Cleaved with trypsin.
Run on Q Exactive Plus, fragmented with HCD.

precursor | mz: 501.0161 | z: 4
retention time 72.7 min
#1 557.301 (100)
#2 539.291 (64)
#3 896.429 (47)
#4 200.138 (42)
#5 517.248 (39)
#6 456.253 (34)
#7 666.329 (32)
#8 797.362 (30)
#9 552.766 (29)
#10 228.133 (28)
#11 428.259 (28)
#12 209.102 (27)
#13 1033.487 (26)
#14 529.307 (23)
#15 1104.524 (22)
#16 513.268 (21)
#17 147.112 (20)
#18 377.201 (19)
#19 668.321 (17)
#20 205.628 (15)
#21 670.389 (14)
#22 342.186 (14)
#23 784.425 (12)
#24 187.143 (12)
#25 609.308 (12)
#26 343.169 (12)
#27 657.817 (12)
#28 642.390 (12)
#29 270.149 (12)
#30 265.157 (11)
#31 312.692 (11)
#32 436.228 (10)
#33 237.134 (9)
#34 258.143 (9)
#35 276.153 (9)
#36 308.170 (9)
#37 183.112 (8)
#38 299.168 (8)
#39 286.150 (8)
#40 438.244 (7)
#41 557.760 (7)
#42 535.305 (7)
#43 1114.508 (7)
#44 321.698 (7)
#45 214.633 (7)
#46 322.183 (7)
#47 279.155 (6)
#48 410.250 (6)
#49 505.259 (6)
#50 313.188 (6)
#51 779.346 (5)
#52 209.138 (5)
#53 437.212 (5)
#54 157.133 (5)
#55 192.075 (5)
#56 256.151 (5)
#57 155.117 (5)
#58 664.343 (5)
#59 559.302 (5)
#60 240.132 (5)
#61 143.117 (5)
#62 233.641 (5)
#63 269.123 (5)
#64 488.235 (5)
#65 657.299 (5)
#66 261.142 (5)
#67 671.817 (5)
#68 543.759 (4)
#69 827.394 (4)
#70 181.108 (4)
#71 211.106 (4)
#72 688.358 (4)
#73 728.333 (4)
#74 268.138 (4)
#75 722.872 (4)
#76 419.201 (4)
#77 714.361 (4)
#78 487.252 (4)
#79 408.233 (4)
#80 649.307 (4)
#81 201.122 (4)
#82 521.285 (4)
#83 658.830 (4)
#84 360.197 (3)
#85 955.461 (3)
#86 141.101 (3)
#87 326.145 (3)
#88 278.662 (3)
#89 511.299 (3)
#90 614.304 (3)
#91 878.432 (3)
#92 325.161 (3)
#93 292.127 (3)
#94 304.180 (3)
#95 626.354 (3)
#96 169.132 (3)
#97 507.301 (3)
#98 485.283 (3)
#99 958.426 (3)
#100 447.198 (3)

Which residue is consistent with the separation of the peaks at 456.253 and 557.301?
The peaks are 101.048 apart, matching threonine (T) with residue mass 101.048.

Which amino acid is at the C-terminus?
The residue is lysine (K).

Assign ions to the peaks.
147.112: y1
276.153: y2
377.201: y3
505.259: y4
668.321: y5
797.362: y6
896.429: y7
1033.487: y8
517.248: y8(2+)
1104.524: y9
552.766: y9(2+)
609.308: y10(2+)
666.329: y11(2+)
722.872: y12(2+)
286.150: b2
343.169: b3
456.253: b4
557.301: b5
279.155: b5(2+)
670.389: b6
784.425: b7
258.143: y2-18
487.252: y4-18
488.235: y4-17
779.346: y6-18
543.759: y9-18(2+)
657.817: y11-17(2+)
714.361: y12-17(2+)
268.138: b2-18
269.123: b2-17
325.161: b3-18
326.145: b3-17
438.244: b4-18
539.291: b5-18
270.149: b5-18(2+)
428.259: a4
529.307: a5
642.390: a6
181.108: internal AH-28
200.138: internal IN-28
209.102: internal AH
209.138: internal HV-28
228.133: internal IN
237.134: internal HV
292.127: internal YQ
299.168: internal NIA
308.170: internal AHV
322.183: internal IAH
436.228: internal NIAH
437.212: internal AHVE

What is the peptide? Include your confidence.
ERGITINIAHVEYQTEK
How sure: 99%

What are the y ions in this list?
y1, y2, y3, y4, y5, y6, y7, y8, y9, y10, y11 and y12.

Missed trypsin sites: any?
Yes, 1: after R2.

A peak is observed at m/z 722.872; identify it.
The peak at m/z 722.872 comes from y12(2+), that is, the last 12 residues (INIAHVEYQTEK), charge 2+.

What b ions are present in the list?
b2, b3, b4, b5, b6 and b7.